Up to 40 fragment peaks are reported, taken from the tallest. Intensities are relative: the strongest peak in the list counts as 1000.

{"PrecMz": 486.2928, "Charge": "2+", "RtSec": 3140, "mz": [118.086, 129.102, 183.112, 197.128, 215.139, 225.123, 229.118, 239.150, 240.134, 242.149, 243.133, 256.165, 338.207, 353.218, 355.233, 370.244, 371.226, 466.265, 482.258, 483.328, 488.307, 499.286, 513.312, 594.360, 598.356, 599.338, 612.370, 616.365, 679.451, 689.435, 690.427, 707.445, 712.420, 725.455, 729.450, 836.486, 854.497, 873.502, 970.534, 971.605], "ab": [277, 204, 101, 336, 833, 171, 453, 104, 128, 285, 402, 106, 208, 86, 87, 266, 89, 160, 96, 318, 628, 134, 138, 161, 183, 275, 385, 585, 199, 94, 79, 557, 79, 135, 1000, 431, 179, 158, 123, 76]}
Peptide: ELLQKIEV
Posterior probability: 99%
Mods: none
Precursor error: +1.2 ppm
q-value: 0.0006
Neutral mass: 970.571 Da
Marked peaks: 118.086 is y1, 488.307 is y4, 616.365 is y5, 729.450 is y6, 243.133 is b2, 612.370 is b5, 725.455 is b6, 854.497 is b7, 229.118 is y2-H2O, 598.356 is y5-H2O, 599.338 is y5-NH3, 712.420 is y6-NH3, 225.123 is b2-H2O, 338.207 is b3-H2O, 466.265 is b4-H2O, 594.360 is b5-H2O, 707.445 is b6-H2O, 836.486 is b7-H2O, 215.139 is a2, 242.149 is internal LQ, 353.218 is internal KIE-H2O, 355.233 is internal LLQ, 370.244 is internal LQK, 371.226 is internal KIE, 483.328 is internal LLQK, 499.286 is internal QKIE

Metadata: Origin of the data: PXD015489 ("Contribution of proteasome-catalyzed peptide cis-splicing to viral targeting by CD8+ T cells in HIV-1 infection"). The sample is from Homo sapiens. The study asks whether proteasome-catalyzed peptide cis-splicing generates HLA class I-bound HIV-1 epitopes on infected cells. HLA-I peptides were immunoprecipitated from HIV-1-infected and uninfected human cell lines (C8166 T cells and CD4.221 single HLA allele transfectants) and sequenced de novo by LC-MS/MS to find spliced viral peptides. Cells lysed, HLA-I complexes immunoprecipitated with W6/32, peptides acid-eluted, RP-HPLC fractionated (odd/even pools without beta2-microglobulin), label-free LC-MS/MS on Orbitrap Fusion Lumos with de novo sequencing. Experimental condition: strain: C8166; material: T cell line cells; treatment: uninfected; extract: HLA class I-bound peptides (W6/32 immunoprecipitation). No enzymatic digestion preceded the measurement of these peptides. The experiment used Orbitrap Fusion Lumos as its mass spectrometer.